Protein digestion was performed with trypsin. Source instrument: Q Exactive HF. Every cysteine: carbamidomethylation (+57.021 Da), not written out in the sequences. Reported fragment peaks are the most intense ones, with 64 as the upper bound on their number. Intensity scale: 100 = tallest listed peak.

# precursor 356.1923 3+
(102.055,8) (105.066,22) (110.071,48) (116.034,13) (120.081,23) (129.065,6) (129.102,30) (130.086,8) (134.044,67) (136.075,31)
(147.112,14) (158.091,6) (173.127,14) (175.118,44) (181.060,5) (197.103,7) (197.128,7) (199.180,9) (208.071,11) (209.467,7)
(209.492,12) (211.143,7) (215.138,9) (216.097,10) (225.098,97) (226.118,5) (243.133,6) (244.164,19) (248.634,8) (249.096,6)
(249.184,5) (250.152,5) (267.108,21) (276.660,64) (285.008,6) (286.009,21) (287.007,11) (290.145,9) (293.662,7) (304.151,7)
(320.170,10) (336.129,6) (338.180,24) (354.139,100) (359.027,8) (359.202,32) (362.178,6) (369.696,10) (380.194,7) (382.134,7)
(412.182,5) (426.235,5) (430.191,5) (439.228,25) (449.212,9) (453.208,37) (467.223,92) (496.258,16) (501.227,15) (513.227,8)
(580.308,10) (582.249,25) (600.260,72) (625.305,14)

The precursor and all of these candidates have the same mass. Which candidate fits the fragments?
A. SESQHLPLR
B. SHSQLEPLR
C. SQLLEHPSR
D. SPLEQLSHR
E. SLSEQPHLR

Option C.

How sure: 99%
Peak labels: 175.118 (y1), 359.202 (y3), 496.258 (y4), 248.634 (y4 2+), 625.305 (y5), 369.696 (y6 2+), 426.235 (y7 2+), 216.097 (b2), 158.091 (y1-NH3), 304.151 (y5-H2O 2+), 102.055 (immonium E), 110.071 (immonium H)